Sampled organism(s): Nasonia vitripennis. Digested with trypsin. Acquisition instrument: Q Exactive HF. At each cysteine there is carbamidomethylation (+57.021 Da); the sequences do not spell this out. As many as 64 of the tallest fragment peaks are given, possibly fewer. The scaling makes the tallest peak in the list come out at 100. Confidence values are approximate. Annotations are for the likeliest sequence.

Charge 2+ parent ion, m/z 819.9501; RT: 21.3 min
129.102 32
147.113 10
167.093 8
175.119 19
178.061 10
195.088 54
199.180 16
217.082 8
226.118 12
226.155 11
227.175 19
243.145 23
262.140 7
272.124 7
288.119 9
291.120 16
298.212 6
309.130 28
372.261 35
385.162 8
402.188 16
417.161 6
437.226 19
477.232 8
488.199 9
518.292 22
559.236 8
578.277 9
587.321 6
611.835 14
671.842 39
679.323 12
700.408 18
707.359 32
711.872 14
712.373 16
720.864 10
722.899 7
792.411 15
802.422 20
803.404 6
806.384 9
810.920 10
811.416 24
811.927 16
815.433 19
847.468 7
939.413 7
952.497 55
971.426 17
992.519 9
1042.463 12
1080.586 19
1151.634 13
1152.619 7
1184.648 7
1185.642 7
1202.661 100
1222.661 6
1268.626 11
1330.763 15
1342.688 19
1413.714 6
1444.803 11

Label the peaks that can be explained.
{"y1-H2O": 129.102, "y1": 147.113, "a2": 167.093, "b2": 195.088, "y2": 262.140, "b3-H2O": 291.120, "b3": 309.130, "b4": 437.226, "y4": 477.232, "y5": 578.277, "y6": 679.323, "y13^2+": 722.899, "y7": 792.411, "b8": 847.468, "y9": 992.519, "y11-H2O": 1184.648, "y11-NH3": 1185.642, "y11": 1202.661, "y12": 1330.763, "y13": 1444.803}

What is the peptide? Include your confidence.
1) GHNKPITVLTTSQDK (probable)
Probable co-eluting peptide: IIAPAACDKVGGDPKK (2+, m/z 820.45): b2 227.175, b3 298.212, y3 372.261, b13 1268.626, y14 1413.714